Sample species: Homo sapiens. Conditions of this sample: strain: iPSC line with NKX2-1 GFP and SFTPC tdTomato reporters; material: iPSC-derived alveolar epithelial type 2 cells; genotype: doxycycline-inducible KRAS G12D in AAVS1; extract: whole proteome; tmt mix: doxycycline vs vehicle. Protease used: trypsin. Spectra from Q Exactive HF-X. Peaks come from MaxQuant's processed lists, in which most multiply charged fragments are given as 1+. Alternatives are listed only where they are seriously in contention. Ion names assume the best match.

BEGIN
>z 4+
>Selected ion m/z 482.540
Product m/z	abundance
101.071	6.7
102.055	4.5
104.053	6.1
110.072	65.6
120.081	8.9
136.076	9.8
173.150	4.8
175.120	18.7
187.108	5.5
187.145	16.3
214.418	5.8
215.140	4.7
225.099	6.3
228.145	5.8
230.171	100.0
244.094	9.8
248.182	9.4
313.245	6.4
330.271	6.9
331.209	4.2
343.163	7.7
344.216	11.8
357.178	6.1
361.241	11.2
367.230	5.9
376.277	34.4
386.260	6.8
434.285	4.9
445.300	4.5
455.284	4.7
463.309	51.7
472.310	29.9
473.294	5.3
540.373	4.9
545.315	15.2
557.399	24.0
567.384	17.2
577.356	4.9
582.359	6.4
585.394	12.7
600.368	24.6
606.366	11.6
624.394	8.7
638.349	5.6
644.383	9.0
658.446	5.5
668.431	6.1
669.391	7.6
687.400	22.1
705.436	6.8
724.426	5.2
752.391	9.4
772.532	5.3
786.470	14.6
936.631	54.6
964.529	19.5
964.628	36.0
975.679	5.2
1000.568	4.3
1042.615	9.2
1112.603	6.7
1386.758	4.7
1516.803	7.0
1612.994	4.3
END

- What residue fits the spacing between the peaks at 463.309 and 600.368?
  The gap is 137.059, which matches histidine (H), residue mass 137.059.

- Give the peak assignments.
  376.28 y1
463.31 y2
600.37 y3
687.40 y4
786.47 y5
1000.57 y7
472.31 b2
585.39 b3
1042.62 b7
445.30 y2-H2O
582.36 y3-H2O
669.39 y4-H2O
455.28 b2-NH3
228.15 b2-NH3++
567.38 b3-H2O
668.43 b4-H2O
557.40 a3
343.16 QDV internal
357.18 LQD internal
101.07 Imm-Q
110.07 Imm-H
230.17 cleaved tag

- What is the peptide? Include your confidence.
  * NK[+229.1629]ITLQDVVSHSK[+229.1629] (0.99)